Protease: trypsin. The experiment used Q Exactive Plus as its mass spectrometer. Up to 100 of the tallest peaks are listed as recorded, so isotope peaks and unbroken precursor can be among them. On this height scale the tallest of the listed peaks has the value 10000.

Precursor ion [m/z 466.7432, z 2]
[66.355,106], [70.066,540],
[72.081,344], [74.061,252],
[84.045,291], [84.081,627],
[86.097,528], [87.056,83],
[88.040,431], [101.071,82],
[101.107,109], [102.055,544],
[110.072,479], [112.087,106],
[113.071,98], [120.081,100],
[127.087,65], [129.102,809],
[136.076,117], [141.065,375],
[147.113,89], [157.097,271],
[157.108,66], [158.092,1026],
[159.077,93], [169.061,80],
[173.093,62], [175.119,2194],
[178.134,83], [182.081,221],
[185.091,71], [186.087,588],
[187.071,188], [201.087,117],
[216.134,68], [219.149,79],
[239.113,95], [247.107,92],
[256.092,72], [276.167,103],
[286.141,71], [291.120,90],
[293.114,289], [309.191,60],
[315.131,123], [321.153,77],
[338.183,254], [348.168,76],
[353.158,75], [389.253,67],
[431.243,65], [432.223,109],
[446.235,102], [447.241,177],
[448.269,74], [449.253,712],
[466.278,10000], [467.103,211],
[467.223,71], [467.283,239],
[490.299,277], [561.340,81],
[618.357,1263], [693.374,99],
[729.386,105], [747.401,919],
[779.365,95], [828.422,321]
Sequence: NAEGATITR [secure, 99%]
Modifications: none
Calculated monoisotopic mass: 931.4723 Da
Intensity explained: 33%
Cleavages seen: 7 of 8
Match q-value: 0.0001
Species: Plasmodium berghei
Measured neutral mass: 931.472 Da
What each peak is: y1+ = 175.119; y2+ = 276.167; y3+ = 389.253; y4+ = 490.299; y5+ = 561.340; y6+ = 618.357; y7+ = 747.401; b2+ = 186.087; b3+ = 315.131; y1-H2O+ = 157.108; y7-H2O+ = 729.386; b2-NH3+ = 169.061; a1+ = 87.056; a2+ = 158.092; int(EG-CO) = 159.077; int(AT) = 173.093; int(EG) = 187.071; int(AE) = 201.087; immonium T = 74.061; immonium E-H2O = 84.045; immonium L/I = 86.097; immonium E = 102.055; immonium R-NH3 = 112.087